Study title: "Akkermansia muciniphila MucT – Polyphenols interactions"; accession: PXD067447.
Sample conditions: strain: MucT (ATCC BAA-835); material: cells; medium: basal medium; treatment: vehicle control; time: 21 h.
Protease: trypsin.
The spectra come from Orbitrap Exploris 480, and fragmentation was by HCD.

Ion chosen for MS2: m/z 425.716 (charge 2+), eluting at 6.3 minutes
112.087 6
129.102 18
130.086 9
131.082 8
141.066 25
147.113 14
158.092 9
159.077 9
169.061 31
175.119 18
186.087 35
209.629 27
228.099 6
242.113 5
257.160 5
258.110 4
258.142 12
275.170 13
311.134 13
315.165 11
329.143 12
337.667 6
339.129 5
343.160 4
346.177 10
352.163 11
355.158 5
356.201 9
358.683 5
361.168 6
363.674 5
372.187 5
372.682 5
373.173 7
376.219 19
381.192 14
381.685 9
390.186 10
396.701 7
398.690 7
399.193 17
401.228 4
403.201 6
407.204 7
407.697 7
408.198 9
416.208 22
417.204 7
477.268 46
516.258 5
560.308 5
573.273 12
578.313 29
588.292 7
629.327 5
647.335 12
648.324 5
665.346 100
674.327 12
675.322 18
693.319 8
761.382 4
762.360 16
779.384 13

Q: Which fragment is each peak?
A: 129.102 is y1-H2O | 130.086 is y1-NH3 | 147.113 is y1 | 158.092 is a2 | 169.061 is b2-NH3 | 186.087 is b2 | 257.160 is y2-H2O | 258.142 is y2-NH3 | 275.170 is y2 | 376.219 is y3 | 381.192 is y7-H2O++ | 381.685 is y7-NH3++ | 417.204 is prec-NH3++ | 477.268 is y4 | 560.308 is y5-H2O | 578.313 is y5 | 647.335 is y6-H2O | 648.324 is y6-NH3 | 665.346 is y6 | 761.382 is y7-H2O | 762.360 is y7-NH3 | 779.384 is y7

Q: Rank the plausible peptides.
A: ANSTTTQK (very strong)